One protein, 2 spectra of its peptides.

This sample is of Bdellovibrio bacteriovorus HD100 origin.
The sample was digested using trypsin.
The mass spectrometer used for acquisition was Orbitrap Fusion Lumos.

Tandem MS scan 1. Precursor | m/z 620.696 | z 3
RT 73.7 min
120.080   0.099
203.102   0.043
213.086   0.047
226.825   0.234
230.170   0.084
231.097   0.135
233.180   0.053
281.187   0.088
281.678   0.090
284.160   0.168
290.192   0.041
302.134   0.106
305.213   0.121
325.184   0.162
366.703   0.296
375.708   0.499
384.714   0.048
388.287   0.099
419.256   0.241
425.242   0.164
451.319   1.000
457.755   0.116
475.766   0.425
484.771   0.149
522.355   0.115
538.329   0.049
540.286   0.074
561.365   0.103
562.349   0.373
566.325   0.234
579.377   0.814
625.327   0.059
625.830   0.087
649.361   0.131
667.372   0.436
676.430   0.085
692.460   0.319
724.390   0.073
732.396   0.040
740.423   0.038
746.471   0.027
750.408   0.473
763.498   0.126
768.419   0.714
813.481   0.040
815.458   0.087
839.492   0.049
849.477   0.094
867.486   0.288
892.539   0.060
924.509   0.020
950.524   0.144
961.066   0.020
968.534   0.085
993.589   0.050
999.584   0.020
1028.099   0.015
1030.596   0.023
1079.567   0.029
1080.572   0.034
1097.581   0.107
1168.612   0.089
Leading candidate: (tmtpro)-NFTTVTEALQK(tmtpro)
Conf.: very strong, 99%
Fragment ions: 120.080 imm. F, 203.102 int(TT), 213.086 int(TE-H2O), 231.097 int(TE), 281.678 y2-NH3^2, 290.192 y2^2, 302.134 int(TEA), 305.213 whole tag, 419.256 b1, 451.319 y1, 538.329 a2, 561.365 y2-H2O, 562.349 y2-NH3, 566.325 b2, 579.377 y2, 649.361 b3-H2O, 667.372 b3, 692.460 y3, 740.423 a4, 746.471 y4-NH3, 750.408 b4-H2O, 763.498 y4, 768.419 b4, 839.492 a5, 849.477 b5-H2O, 867.486 b5, 892.539 y5, 950.524 b6-H2O, 968.534 b6, 993.589 y6, 1079.567 b7-H2O, 1080.572 b7-H2O iso1, 1097.581 b7, 1168.612 b8

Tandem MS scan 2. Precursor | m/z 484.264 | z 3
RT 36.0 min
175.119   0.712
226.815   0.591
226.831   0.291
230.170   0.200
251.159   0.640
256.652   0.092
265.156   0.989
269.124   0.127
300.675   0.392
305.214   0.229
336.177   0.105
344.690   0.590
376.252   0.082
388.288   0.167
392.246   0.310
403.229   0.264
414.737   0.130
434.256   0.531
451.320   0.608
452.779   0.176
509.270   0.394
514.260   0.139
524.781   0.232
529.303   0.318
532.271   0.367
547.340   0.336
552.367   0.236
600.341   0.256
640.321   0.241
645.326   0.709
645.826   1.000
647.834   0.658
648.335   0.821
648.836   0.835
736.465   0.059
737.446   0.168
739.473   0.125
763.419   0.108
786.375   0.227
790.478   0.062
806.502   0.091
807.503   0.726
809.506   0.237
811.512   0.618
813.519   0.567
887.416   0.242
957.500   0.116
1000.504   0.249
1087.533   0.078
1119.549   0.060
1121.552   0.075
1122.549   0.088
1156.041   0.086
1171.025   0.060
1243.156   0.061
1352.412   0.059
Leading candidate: (tmtpro)-ELTDREVER
Conf.: very strong, 99%
Fragment ions: 175.119 y1, 305.214 whole tag, 336.177 y5-NH3^2, 344.690 y5^2, 403.229 y3, 434.256 b1, 509.270 y8^2, 514.260 y4-H2O, 524.781 b6^2, 532.271 y4, 547.340 b2, 763.419 b4, 786.375 y6-NH3, 887.416 y7-NH3, 1000.504 y8-NH3

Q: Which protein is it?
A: Adenylate cyclase, putative (cyaB, Q6MRJ8).

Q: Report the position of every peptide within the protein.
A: ELTDREVER (37-45), NFTTVTEALQK (428-438).

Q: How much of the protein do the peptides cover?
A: Together they cover 20 out of 649 residues (3%).